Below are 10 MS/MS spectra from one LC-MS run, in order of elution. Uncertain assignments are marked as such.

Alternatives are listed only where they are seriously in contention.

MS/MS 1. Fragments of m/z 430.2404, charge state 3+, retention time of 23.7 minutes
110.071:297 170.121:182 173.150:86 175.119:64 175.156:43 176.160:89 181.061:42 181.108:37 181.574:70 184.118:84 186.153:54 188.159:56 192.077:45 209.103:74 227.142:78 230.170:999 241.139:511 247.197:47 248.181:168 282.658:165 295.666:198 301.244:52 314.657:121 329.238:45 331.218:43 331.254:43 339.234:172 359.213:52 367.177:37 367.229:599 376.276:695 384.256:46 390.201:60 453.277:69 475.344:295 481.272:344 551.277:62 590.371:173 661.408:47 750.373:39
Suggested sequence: [TMT6plex]-HNM[Oxidation]ADVK[TMT6plex] [very strong]
Fragment annotation:
mz,ion
110.071,immonium H
184.118,b1²⁺
230.170,tag ion
241.139,b2²⁺
314.657,b3²⁺
339.234,a1
367.229,b1
376.276,y1
453.277,a2
475.344,y2
481.272,b2
590.371,y3
661.408,y4
750.373,b5-CH4SO

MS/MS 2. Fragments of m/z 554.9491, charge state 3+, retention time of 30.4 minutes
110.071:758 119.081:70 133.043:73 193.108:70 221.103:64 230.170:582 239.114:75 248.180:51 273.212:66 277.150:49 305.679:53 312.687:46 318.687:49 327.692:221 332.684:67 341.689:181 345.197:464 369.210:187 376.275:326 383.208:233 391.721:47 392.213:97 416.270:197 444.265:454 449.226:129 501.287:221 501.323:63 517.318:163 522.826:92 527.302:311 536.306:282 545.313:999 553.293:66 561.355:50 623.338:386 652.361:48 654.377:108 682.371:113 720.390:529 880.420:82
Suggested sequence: [TMT6plex]-DVTHTC[Carbamidomethyl]PSC[Carbamidomethyl]K[TMT6plex] [very strong]
Fragment annotation:
mz,ion
110.071,immonium H
133.043,immonium C(cam)
221.103,int. TH-H2O
230.170,tag ion
239.114,int. TH
332.684,b4-H2O²⁺
341.689,b4²⁺
345.197,b1
376.275,y1
383.208,b5-H2O²⁺
392.213,b5²⁺
416.270,a2
444.265,b2
517.318,a3
527.302,b3-H2O
536.306,y2
545.313,b3
623.338,y3
654.377,a4
682.371,b4
720.390,y4
880.420,y5

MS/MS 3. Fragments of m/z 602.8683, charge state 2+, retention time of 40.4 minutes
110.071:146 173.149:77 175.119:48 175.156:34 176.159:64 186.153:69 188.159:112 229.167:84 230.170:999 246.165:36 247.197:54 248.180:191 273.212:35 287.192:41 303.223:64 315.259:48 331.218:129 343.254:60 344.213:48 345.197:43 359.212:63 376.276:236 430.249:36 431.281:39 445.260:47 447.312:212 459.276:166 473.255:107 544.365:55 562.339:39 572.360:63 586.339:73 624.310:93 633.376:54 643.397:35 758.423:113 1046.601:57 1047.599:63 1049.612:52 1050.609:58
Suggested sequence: [TMT6plex]-TQIADAK[TMT6plex] [very strong]
Fragment annotation:
mz,ion
230.170,tag ion
303.223,a1
331.218,b1
376.276,y1
431.281,a2
447.312,y2
459.276,b2
544.365,a3
562.339,y3
572.360,b3
633.376,y4
643.397,b4
758.423,b5

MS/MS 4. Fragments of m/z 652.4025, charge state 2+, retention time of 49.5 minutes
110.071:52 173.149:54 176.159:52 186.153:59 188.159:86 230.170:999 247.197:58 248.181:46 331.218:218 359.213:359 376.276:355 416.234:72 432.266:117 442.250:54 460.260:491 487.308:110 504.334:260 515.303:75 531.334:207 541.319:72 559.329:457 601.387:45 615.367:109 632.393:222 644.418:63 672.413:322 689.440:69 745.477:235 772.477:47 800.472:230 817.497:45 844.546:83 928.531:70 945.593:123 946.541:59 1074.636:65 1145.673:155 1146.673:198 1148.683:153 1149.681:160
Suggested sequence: [TMT6plex]-ETVLQQK[TMT6plex] [very strong]
Fragment annotation:
mz,ion
230.170,tag ion
331.218,a1
359.213,b1
376.276,y1
432.266,a2
442.250,b2-H2O
460.260,b2
487.308,y2-NH3
504.334,y2
531.334,a3
541.319,b3-H2O
559.329,b3
615.367,y3-NH3
632.393,y3
644.418,a4
672.413,b4
745.477,y4
772.477,a5
800.472,b5
844.546,y5
928.531,b6
945.593,y6

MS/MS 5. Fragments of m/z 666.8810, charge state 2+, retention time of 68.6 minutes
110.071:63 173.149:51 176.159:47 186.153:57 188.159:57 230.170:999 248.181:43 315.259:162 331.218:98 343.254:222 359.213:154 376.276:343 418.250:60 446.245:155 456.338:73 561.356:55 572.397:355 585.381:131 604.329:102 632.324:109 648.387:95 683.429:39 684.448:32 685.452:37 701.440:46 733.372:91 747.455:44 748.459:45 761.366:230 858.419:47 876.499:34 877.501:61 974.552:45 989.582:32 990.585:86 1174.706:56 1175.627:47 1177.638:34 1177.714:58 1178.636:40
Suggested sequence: [TMT6plex]-ESWEPVK[TMT6plex] [very strong]
Fragment annotation:
mz,ion
230.170,tag ion
331.218,a1
359.213,b1
376.276,y1
418.250,a2
446.245,b2
572.397,y3
604.329,a3
632.324,b3
683.429,y4-H2O
701.440,y4
733.372,a4
761.366,b4
858.419,b5
974.552,y6
Likely also present: [TMT6plex]-IIEVSGQK[TMT6plex] (2+, m/z 666.42): b2 456.338, y3 561.356, b3 585.381, y4 648.387, b4 684.448, y5 747.455, y6 876.499, y7 989.582

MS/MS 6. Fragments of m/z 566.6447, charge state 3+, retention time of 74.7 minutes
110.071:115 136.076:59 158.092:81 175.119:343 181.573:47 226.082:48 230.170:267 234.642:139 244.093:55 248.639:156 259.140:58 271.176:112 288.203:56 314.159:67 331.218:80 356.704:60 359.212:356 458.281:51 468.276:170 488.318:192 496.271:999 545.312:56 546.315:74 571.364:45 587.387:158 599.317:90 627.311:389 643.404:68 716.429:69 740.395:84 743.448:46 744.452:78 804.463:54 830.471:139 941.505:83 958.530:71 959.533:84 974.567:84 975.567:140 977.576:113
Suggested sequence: [TMT6plex]-EHMIQNEVSILR [very strong]
Fragment annotation:
mz,ion
110.071,immonium H
158.092,y1-NH3
175.119,y1
226.082,int. NE-H2O
230.170,tag ion
244.093,int. NE
248.639,b2²⁺
271.176,y2-NH3
288.203,y2
314.159,b3²⁺
331.218,a1
359.212,b1
468.276,a2
488.318,y4
496.271,b2
587.387,y5
599.317,a3
627.311,b3
716.429,y6
740.395,b4
830.471,y7
941.505,y8-NH3
958.530,y8
959.533,y8 isotope

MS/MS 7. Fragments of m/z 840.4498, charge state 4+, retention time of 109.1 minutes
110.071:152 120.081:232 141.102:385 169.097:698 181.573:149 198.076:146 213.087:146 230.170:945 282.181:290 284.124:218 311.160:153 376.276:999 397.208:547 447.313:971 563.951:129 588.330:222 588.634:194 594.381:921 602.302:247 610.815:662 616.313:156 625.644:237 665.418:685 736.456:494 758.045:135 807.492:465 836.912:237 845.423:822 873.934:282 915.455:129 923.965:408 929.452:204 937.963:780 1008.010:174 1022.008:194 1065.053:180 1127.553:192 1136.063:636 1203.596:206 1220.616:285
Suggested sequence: [TMT6plex]-SRDYTRPDLPSGDGQPALDPAIAAAFAK[TMT6plex] [strong]
Fragment annotation:
mz,ion
120.081,immonium F
141.102,int. PA-CO
169.097,int. PA
213.087,int. PD
230.170,tag ion
282.181,int. PAL
284.124,int. DPA
376.276,y1
397.208,int. PALD
447.313,y2
563.951,b13³⁺
588.330,b3
594.381,y3
602.302,b8-NH3²⁺
610.815,b8²⁺
625.644,b15³⁺
665.418,y4
736.456,y5
807.492,y6
836.912,b13-NH3²⁺
845.423,b13²⁺
873.934,b14²⁺
929.452,b15-NH3²⁺
937.963,b15²⁺
1022.008,b17²⁺
1127.553,b19-NH3²⁺
1136.063,b19²⁺
1203.596,b8-NH3
1220.616,b8

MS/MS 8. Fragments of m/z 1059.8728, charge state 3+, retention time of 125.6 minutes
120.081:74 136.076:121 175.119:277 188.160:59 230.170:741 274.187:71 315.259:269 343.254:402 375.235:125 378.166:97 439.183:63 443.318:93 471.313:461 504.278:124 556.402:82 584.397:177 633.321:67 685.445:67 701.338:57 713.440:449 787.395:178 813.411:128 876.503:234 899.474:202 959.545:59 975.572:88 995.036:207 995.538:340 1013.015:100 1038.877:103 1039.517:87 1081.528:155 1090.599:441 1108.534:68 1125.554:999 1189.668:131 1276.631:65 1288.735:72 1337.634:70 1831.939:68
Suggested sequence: [TMT6plex]-LQLEYVDVVFANRPDPNTPM[Oxidation]EETVR [very strong]
Fragment annotation:
mz,ion
120.081,immonium F
136.076,immonium Y
175.119,y1
230.170,tag ion
274.187,y2
315.259,a1
343.254,b1
375.235,y3
378.166,int. YVD
443.318,a2
471.313,b2
504.278,y4
556.402,a3
584.397,b3
633.321,y5
685.445,a4
713.440,b4
813.411,y7-CH4SO
876.503,b5
975.572,b6
995.036,b15²⁺
995.538,b15²⁺ isotope
1090.599,b7
1125.554,y10-CH4SO
1189.668,b8
1288.735,b9
1337.634,y12-CH4SO

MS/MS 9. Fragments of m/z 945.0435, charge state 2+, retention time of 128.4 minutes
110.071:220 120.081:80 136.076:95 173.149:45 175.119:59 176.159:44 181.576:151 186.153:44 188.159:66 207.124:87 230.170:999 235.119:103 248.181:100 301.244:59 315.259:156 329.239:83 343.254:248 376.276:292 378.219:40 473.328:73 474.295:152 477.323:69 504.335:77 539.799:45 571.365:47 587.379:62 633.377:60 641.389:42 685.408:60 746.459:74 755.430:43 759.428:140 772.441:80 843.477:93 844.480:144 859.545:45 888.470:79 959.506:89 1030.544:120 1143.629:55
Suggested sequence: [TMT6plex]-IMLGDEAALLEQK[TMT6plex] [very strong]
Fragment annotation:
mz,ion
230.170,tag ion
315.259,a1
343.254,b1
376.276,y1
474.295,b2
504.335,y2
587.379,b3
633.377,y3
746.459,y4
759.428,b5
859.545,y5
888.470,b6
959.506,b7
1030.544,b8
1143.629,b9
Likely also present: [TMT6plex]-VLENSAPHLLDVDADSGLLYTK[TMT6plex] (3+, m/z 943.52): y2 477.323, b3 571.365, b4 685.408, b5 772.441, b6 843.477

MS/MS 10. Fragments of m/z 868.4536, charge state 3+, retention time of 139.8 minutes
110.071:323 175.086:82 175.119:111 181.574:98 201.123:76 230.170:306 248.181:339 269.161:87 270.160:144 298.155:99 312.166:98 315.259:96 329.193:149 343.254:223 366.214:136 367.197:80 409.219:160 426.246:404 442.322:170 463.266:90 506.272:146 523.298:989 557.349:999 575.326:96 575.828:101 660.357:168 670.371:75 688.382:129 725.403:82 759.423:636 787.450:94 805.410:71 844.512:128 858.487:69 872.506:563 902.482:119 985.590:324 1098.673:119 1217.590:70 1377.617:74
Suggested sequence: [TMT6plex]-VNGTSVANDGALEVLEHFQAFR [weak]
Fragment annotation:
mz,ion
110.071,immonium H
175.119,y1
230.170,tag ion
670.371,b5-H2O
688.382,b5
787.450,b6
805.410,y6
858.487,b7

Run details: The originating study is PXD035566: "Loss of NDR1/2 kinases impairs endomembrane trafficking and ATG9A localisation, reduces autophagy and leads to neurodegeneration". The sample comes from Mus musculus. Sample details: strain: C57BL/6J background; material: hippocampus; time: postnatal day 20; extract: total proteome (phospho-enrichment flow-through), high-pH reversed-phase fraction; tmt mix: 5 control and 5 Ndr1/2 double knockout hippocampi; fraction: high-pH fraction 4. The proteins underwent trypsin digestion. Precursors were fragmented using HCD; instrument: Orbitrap Eclipse.